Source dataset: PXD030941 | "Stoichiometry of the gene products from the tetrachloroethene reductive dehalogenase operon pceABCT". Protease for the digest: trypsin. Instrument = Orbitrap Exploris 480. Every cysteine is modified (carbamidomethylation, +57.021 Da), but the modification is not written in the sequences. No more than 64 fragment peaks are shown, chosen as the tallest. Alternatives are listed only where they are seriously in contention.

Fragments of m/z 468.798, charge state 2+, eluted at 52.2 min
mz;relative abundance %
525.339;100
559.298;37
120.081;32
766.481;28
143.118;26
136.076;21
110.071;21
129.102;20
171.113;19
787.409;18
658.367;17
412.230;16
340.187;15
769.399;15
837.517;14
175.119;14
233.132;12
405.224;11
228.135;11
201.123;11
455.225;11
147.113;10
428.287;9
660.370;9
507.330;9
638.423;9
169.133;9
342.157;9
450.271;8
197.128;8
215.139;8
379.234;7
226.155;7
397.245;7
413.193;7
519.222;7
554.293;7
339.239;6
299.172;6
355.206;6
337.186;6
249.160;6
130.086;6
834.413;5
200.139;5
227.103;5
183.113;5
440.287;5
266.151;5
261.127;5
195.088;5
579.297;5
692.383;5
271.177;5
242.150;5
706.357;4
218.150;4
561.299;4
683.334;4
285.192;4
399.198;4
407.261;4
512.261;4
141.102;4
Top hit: VAGAIPPALK (95%)
Modified residues: none | Formula: C44H77N11O11 | Theoretical neutral mass: 935.5804 Da | Intensity explained: 39% | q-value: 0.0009 | Precursor neutral mass: 935.581 Da
Assignments: 129.10 (y1-H2O+) | 130.09 (y1-NH3+) | 143.12 (a2+) | 147.11 (y1+) | 171.11 (b2+) | 200.14 (a3+) | 228.14 (b3+) | 242.15 (internal GAI) | 266.15 (internal PPA) | 271.18 (a4+) | 299.17 (b4+) | 379.23 (internal AIPP) | 428.29 (y4+) | 525.34 (y5+) | 638.42 (y6+) | 766.48 (y8+) | 837.52 (y9+)
Another precursor seems to contribute: M[+15.9949]LSGGGVEVFGHAK (3+), giving 218.15 (y2+) | 261.13 (b2+) | 355.21 (y3+) | 412.23 (y4+) | 519.22 (b6+) | 559.30 (y5+) | 658.37 (y6+) | 787.41 (y7+)